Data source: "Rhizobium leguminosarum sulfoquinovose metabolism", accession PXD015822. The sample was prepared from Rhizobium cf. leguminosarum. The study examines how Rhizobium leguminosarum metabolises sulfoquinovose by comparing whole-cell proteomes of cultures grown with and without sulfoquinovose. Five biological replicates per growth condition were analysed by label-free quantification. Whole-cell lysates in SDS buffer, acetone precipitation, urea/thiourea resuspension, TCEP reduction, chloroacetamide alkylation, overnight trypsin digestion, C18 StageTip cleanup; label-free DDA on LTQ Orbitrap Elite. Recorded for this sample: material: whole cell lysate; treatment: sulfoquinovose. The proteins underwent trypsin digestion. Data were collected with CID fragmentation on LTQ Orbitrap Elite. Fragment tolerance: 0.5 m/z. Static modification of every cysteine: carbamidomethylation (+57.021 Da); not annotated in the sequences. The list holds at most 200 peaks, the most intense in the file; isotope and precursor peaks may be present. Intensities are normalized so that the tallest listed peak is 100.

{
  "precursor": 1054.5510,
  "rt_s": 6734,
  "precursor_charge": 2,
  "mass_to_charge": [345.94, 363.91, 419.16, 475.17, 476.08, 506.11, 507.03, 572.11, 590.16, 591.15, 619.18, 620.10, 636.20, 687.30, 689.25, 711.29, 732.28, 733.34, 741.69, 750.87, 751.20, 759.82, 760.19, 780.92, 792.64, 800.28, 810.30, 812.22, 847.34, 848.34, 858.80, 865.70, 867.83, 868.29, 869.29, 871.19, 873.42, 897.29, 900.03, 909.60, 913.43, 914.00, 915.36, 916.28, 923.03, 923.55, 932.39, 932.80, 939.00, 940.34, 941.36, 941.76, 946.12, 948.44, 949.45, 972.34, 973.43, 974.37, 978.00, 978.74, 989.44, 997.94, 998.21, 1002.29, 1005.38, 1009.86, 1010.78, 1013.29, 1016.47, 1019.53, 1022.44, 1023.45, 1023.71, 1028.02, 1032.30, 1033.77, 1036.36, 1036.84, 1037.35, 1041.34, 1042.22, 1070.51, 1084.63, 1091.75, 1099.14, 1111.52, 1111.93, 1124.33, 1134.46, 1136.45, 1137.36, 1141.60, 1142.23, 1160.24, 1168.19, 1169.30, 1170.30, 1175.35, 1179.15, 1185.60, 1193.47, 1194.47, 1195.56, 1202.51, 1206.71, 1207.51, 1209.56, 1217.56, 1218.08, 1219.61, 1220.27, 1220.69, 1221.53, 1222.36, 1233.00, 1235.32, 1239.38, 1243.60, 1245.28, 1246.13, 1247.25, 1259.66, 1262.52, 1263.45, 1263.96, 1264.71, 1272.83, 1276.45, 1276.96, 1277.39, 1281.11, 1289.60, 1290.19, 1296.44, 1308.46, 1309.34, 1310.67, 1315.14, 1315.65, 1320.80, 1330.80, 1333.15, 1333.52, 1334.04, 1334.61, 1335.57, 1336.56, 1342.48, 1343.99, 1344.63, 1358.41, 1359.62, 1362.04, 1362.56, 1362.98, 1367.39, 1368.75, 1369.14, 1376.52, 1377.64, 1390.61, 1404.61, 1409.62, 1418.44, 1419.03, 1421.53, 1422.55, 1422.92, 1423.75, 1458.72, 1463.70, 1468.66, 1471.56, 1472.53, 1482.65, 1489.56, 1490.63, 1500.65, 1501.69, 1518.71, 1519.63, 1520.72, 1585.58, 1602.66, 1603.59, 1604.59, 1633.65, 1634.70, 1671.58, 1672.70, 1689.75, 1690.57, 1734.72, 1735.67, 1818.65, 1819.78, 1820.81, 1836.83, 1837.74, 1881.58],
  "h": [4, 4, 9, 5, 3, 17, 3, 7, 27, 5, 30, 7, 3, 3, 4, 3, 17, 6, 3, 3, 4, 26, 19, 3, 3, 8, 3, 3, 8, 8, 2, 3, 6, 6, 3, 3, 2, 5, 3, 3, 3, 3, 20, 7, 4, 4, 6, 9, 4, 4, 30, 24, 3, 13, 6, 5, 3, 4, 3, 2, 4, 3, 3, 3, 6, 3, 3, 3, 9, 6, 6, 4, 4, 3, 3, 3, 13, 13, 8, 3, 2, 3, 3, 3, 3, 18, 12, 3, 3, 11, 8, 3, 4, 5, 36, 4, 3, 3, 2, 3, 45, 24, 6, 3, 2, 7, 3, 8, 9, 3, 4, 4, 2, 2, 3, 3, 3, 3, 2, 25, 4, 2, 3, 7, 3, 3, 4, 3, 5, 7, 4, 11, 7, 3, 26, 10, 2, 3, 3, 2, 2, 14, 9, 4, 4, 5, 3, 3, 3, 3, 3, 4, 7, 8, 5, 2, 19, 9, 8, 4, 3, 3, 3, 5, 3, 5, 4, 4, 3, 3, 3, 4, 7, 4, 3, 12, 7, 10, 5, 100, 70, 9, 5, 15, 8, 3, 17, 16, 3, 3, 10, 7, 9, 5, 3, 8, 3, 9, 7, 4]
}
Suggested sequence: ILFTDPLDGSTTDILSFPR (confidence 99%)
Share of listed intensity explained: 50%
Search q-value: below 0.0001
Assignments: 419.16 y3, 506.11 y4, 619.18 y5, 732.28 y6, 847.34 y7, 948.44 y8, 1136.45 y10, 1193.47 y11, 1308.46 y12, 1421.53 y13, 1518.71 y14, 759.82 y14^2, 1633.65 y15, 1734.72 y16, 941.36 y17^2, 475.17 b4, 590.16 b5, 687.30 b6, 800.28 b7, 915.36 b8, 972.34 b9, 1376.52 b13, 1489.56 b14, 1602.66 b15, 1689.75 b16, 1836.83 b17, 1500.65 y14-H2O, 572.11 b5-H2O, 897.29 b8-H2O, 1041.34 b10-H2O, 1471.56 b14-H2O, 507.03 y4 13C, 591.15 b5 13C, 620.10 y5 13C, 733.34 y6 13C, 916.28 b8 13C, 949.45 y8 13C, 973.43 b9 13C, 1042.22 b10-H2O 13C, 1137.36 y10 13C, 1194.47 y11 13C, 1309.34 y12 13C, 1377.64 b13 13C, 1422.55 y13 13C, 1472.53 b14-H2O 13C, 1490.63 b14 13C, 1519.63 y14 13C, 1603.59 b15 13C, 1634.70 y15 13C, 1690.57 b16 13C, 1735.67 y16 13C, 1837.74 b17 13C